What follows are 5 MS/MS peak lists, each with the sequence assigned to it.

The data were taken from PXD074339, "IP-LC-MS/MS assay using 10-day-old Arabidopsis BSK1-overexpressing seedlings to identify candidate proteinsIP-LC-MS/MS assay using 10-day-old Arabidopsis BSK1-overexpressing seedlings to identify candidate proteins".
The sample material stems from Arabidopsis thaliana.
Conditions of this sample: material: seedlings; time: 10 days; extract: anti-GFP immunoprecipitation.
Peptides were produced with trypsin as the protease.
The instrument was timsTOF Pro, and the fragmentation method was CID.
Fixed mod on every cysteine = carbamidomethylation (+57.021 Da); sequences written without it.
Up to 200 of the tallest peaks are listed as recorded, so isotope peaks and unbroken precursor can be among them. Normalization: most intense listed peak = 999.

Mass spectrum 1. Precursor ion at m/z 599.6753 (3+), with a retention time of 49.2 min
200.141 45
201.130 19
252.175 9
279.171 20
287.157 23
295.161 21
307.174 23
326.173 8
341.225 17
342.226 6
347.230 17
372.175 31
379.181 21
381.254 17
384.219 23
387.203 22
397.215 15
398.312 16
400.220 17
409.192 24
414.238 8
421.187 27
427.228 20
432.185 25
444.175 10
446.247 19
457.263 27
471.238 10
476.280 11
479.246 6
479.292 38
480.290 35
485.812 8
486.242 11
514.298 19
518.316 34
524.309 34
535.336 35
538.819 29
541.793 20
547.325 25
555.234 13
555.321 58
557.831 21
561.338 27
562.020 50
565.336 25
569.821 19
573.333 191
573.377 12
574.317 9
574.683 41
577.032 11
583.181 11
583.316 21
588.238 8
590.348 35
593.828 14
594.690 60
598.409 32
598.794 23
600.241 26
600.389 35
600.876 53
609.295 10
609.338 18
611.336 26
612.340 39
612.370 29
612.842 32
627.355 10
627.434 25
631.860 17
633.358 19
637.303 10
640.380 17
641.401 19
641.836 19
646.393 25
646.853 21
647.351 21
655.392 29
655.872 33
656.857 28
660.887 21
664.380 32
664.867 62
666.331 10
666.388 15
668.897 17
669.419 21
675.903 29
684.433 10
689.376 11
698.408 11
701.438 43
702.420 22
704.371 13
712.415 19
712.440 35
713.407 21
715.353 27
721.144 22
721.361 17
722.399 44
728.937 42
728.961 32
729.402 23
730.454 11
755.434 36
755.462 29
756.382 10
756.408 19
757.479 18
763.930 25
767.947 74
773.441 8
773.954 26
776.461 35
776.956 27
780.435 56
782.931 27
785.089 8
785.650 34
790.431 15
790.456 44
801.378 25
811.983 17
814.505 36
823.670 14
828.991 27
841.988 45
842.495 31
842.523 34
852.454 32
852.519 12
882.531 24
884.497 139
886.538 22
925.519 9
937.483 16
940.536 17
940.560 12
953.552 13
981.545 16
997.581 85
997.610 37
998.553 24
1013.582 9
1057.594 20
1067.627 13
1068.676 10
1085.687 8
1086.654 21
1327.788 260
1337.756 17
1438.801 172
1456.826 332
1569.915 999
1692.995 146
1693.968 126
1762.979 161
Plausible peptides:
#1 NIIEEIDRIKPELSK (secure)
Molecular formula: C79H137N21O26; Calculated mass: 1796.0044 Da; Mass error: -0.2 ppm
Labelled peaks:
mz,ion
1569.915,y13
1456.826,y12
573.333,y5
1438.801,y12-H2O
555.321,y5-H2O
841.988,y14++
200.141,a2
814.505,y7
655.872,y11-NH3++
664.380,y11++
372.175,int IEE
842.495,y14++ isotope
655.392,y11-H2O++
347.230,y3
341.225,b3
1067.627,y9-H2O
476.280,y4
485.812,y8++
773.441,b13-H2O++
342.226,b3 isotope

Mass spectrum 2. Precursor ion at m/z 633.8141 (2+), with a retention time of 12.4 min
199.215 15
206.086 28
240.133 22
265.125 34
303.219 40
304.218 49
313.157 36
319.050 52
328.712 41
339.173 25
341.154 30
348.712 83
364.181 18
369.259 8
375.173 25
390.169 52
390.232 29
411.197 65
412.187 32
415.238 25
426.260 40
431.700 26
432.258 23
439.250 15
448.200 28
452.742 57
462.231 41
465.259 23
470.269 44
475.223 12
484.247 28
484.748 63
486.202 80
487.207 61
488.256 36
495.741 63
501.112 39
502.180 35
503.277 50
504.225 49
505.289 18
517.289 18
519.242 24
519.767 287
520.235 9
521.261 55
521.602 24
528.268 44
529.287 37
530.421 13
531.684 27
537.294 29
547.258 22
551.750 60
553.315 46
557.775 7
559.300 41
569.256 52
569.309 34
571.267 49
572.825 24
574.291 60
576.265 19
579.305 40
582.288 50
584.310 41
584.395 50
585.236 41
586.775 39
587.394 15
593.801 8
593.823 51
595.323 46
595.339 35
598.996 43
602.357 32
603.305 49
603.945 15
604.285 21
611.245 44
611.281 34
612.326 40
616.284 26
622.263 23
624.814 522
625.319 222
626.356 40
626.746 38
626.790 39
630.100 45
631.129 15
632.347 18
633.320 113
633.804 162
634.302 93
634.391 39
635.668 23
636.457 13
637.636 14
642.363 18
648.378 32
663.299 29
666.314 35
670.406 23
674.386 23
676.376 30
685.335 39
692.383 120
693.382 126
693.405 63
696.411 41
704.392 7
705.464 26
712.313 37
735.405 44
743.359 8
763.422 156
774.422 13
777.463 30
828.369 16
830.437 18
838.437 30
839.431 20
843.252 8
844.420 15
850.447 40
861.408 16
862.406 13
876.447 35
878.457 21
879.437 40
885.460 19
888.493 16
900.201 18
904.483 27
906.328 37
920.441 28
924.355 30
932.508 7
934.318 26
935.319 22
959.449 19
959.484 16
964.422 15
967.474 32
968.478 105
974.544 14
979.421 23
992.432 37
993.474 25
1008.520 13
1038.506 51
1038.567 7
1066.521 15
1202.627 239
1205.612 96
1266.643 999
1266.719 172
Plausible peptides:
#1 EVAGM[+15.9949]APYEKR (secure)
Molecular formula: C54H87N15O18S; Calculated mass: 1265.6074 Da; Mass error: +4.9 ppm
Labelled peaks:
mz,ion
624.814,precursor-H2O++
519.767,y9++
625.319,precursor-H2O++ isotope
763.422,y6
692.383,y5
486.202,b5-H2O
1038.506,y9
504.225,b5
595.323,y4
303.219,y2
967.474,y8
484.247,y8++
339.173,b4-H2O
415.238,y3-NH3
432.258,y3
964.422,b9

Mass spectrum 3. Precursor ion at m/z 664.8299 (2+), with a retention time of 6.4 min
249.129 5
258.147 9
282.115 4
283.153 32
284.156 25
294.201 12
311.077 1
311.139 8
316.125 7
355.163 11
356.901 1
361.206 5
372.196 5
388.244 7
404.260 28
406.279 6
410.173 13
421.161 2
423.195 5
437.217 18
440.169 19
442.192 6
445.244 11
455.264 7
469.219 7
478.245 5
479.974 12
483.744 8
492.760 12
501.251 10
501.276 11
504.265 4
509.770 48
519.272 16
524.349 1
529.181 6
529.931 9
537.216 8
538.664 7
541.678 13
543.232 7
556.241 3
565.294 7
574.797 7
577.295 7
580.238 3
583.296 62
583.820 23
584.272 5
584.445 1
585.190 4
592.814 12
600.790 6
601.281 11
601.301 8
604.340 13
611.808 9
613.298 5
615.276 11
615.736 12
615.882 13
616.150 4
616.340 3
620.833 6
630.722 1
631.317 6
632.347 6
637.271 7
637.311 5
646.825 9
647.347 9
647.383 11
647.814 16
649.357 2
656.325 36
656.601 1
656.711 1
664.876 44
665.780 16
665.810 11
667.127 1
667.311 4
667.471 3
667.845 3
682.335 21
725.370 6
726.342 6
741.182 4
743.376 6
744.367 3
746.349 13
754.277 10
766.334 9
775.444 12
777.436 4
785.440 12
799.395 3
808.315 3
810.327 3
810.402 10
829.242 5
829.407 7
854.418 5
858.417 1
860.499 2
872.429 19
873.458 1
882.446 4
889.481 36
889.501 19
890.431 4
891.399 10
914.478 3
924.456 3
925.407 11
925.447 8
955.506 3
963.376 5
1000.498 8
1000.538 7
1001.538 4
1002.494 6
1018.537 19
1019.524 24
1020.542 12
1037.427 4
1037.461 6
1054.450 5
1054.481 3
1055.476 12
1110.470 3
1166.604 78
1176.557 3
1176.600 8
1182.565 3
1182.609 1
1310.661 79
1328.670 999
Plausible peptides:
#1 YFENKQDEKK (probable)
Molecular formula: C59H89N15O20; Calculated mass: 1327.6408 Da; Mass error: +3.3 ppm
Labelled peaks:
mz,ion
583.296,y9++
509.770,y8++
656.325,precursor-NH3++
889.481,y7
404.260,y3
682.335,b5
1018.537,y8
519.272,y4
775.444,y6
501.276,y4-H2O
445.244,y7++
925.407,b7
501.251,y8-NH3++
647.347,y5
1000.498,y8-H2O
311.139,b2
574.797,y9-NH3++
1054.450,b8
1037.427,b8-NH3
1182.565,b9

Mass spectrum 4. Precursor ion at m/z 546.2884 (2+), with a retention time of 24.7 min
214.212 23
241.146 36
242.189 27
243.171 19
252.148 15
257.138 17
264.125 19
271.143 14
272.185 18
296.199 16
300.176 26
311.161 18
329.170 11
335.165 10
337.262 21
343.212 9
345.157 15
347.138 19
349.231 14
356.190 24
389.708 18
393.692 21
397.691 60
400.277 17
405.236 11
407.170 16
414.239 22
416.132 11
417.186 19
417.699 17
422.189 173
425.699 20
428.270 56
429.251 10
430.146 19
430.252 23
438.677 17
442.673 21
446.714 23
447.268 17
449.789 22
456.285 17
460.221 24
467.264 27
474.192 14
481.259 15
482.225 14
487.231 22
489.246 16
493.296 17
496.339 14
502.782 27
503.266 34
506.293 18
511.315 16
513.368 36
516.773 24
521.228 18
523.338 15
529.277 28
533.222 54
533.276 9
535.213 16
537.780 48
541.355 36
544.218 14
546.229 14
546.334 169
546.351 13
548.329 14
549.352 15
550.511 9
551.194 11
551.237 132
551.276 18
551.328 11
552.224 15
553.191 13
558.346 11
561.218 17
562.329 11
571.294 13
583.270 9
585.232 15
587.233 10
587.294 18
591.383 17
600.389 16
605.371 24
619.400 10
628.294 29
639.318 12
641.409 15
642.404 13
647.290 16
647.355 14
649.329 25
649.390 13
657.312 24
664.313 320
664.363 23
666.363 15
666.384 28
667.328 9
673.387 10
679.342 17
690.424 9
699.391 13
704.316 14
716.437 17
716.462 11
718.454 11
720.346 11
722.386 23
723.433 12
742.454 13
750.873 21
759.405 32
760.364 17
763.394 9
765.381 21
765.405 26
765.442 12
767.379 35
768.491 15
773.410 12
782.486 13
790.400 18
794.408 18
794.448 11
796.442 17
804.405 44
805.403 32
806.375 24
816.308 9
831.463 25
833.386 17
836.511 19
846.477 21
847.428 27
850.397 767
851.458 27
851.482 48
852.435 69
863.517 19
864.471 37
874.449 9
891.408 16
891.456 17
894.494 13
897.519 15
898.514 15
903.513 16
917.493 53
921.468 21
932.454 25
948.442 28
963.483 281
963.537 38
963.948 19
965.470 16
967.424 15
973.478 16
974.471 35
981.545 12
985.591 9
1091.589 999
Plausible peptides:
#1 KIWLESCR (secure)
Molecular formula: C48H78N14O13S; Calculated mass: 1090.5593 Da; Mass error: +2.7 ppm
Labelled peaks:
mz,ion
850.397,y6
664.313,y5
963.483,y7
422.189,y3
551.237,y4
428.270,b3
533.222,y4-H2O
537.780,precursor-NH3++
541.355,b4
242.189,b2
425.699,y6++
417.186,y6-NH3++
400.277,a3
647.290,y5-NH3
523.338,b4-H2O

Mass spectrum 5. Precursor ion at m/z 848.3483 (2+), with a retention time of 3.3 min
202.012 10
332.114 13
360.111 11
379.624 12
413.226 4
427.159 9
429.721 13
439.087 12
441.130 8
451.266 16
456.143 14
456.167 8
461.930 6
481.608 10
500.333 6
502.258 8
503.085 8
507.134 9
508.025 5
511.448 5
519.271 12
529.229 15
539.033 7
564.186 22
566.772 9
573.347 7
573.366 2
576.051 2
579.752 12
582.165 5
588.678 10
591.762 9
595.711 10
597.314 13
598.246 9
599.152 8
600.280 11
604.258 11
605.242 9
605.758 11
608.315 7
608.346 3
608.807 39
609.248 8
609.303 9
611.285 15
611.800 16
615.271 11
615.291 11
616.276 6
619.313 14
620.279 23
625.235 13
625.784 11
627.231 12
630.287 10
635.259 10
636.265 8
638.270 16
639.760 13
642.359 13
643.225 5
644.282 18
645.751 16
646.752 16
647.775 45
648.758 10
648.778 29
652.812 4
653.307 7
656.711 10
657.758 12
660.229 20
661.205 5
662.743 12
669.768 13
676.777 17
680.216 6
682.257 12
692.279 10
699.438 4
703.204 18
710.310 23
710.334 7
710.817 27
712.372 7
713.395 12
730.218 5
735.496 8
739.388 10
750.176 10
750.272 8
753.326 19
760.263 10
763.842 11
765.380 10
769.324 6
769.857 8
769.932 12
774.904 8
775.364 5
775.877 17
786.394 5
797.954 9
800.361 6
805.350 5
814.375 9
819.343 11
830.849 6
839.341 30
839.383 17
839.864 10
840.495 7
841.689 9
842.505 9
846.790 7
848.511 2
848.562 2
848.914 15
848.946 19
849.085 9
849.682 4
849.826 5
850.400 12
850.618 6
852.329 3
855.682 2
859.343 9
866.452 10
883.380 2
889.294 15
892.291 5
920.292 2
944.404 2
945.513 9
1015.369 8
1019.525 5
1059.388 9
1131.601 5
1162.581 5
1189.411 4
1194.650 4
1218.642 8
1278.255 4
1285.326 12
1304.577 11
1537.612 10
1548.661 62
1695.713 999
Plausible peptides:
#1 SASKKASGGGDADGDDEE (probable)
Molecular formula: C64H102N20O34; Calculated mass: 1694.6867 Da; Mass error: -2.8 ppm
Labelled peaks:
mz,ion
1695.713,precursor
1548.661,b17
839.341,precursor-H2O++
710.817,b16++ isotope
710.310,b16++
564.186,y5
644.282,b15-NH3++
642.359,b7-H2O
1304.577,b15
1537.612,y16
566.772,b13++
573.347,b6
769.324,y16++
661.205,y6-H2O